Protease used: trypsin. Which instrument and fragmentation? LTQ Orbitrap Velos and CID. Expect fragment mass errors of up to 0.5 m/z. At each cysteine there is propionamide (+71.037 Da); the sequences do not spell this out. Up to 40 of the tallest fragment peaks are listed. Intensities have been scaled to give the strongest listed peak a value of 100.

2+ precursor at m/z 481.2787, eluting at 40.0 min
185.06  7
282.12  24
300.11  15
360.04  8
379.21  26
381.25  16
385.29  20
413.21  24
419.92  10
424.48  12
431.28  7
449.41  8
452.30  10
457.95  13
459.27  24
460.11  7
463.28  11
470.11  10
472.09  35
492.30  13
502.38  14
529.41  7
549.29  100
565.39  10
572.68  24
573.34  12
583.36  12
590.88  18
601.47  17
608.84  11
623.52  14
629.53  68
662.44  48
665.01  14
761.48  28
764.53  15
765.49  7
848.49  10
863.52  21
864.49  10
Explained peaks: 379.21 y3, 492.30 y4, 549.29 y5, 662.44 y6, 761.48 y7, 381.25 y7(2+), 848.49 y8, 300.11 b3, 413.21 b4, 583.36 b6, 282.12 b3-H2O, 452.30 b5-H2O, 565.39 b6-H2O, 385.29 a4, 472.09 precursor-H2O(2+)
Call: ISVIGLGM[Oxidation]R
Chance of being right: 0.99
Mods: oxidation on M8; Elemental formula: C41H76N12O12S; Intensity explained: 51%; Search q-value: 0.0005; Neutral mass: 960.543 Da; Order taken from the database: G7-R9